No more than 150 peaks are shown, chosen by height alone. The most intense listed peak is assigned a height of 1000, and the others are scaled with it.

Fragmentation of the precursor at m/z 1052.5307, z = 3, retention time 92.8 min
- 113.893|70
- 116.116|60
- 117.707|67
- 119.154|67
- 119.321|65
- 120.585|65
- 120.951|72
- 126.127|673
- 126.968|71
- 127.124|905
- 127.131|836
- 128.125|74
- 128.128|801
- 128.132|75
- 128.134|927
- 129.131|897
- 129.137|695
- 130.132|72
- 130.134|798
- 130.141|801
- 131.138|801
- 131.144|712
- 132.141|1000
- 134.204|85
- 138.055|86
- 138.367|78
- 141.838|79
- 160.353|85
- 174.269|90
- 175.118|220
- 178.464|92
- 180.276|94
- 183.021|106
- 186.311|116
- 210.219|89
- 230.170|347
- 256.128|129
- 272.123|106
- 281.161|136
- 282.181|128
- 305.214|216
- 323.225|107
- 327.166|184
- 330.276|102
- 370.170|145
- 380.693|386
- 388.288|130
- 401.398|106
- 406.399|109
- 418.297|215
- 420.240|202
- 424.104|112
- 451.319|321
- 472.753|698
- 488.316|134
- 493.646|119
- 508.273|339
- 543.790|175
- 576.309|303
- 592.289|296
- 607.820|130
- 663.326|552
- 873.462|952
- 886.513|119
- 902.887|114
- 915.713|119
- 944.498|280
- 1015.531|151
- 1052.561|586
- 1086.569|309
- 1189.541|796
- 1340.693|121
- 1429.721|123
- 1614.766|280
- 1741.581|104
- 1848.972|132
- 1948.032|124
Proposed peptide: (+304.21)-DGDAPLAAAAGVDLPGTAVPSGQEDATTAGR, 90%
Molecular formula: C126[13C]7H216N36[15N]2O50
Monoisotopic mass: 3154.5703 Da
Explained intensity: 69%
Cleavages seen: 11 of 30
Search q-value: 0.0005
From protein: Solute carrier family 12, member 2 (Slc12a2, E9QM38)
Protein positions: 18-48
Taxon: Mus musculus
Order taken from the database: G2-D3, P5-L6, A10-L14, P15-V19, P20-D25, A26-G30
Assignments:
m/z 126.127: tag reporter
m/z 127.124: tag reporter
m/z 127.131: tag reporter
m/z 128.125: tag reporter
m/z 128.128: tag reporter
m/z 128.132: tag reporter
m/z 128.134: tag reporter
m/z 129.131: tag reporter
m/z 129.137: tag reporter
m/z 130.132: tag reporter
m/z 130.134: tag reporter
m/z 130.141: tag reporter
m/z 131.138: tag reporter
m/z 131.144: tag reporter
m/z 132.141: tag reporter
m/z 175.118: y1
m/z 256.128: PGT internal
m/z 272.123: GVD internal
m/z 282.181: APL internal
m/z 305.214: whole tag
m/z 327.166: PGTA internal
m/z 370.170: PSGQ internal
m/z 420.240: b1
m/z 576.309: y6
m/z 592.289: b3
m/z 663.326: b4
m/z 873.462: b6
m/z 944.498: b7
m/z 1015.531: b8
m/z 1086.569: b9
m/z 1189.541: y12
m/z 1614.766: y17

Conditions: Sample from Mus musculus. Experimental condition: material: chondrocytes; extract: total protein (unenriched); fraction: 03. Protease for the digest: trypsin. The measurements were made on Orbitrap Fusion Lumos.